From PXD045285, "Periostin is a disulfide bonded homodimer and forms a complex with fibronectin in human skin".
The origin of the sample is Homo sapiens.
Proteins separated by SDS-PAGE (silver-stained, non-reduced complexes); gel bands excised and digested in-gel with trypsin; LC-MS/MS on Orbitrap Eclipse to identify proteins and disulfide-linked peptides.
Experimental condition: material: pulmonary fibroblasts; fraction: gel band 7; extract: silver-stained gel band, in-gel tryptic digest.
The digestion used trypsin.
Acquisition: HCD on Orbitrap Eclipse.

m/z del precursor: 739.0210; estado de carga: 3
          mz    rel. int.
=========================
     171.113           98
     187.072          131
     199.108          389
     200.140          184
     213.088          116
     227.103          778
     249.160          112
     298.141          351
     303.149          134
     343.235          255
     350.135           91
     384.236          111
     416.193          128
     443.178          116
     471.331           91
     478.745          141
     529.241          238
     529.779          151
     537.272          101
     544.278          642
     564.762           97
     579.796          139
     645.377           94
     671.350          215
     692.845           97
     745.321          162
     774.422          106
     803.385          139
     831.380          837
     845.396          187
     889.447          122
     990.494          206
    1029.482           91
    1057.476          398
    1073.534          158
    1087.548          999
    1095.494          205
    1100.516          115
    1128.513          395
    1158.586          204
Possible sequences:
* NLREGTC[Carbamidomethyl]PEAPTDEC[Propionamide]KPVK (0.90)
Modifications: carbamidomethylation on C7 and propionamide on C15; Calculated monoisotopic mass: 2214.0409 Da; Mass error: +0.1 ppm; Share of listed intensity explained: 86%; Bonds covered: 11 of 18; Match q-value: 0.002; Source protein: Serotransferrin (TF, P02787); Position in protein: 344-362; Species: Homo sapiens; Neutral mass: 2214.041 Da; Order taken from the database: N1-R3, E4-T6, P8-E9, P17-K19
Matched peaks:
171.113: internal PT-CO
187.072: internal EG
199.108: internal PT
200.140: a2
227.103: internal PE
298.141: internal PEA
303.149: internal C[Propionamide]K
343.235: y3
384.236: b3
416.193: b7²⁺
443.178: internal PTDE
471.331: y4
529.241: b9²⁺
544.278: y9²⁺
564.762: b10²⁺
579.796: y10²⁺
645.377: y5
671.350: b6
692.845: y12²⁺
745.321: internal PTDEC[Propionamide]K
774.422: y6
803.385: a7
831.380: b7
889.447: y7
990.494: y8
1029.482: a9
1057.476: b9
1087.548: y9
1100.516: a10
1128.513: b10
1158.586: y10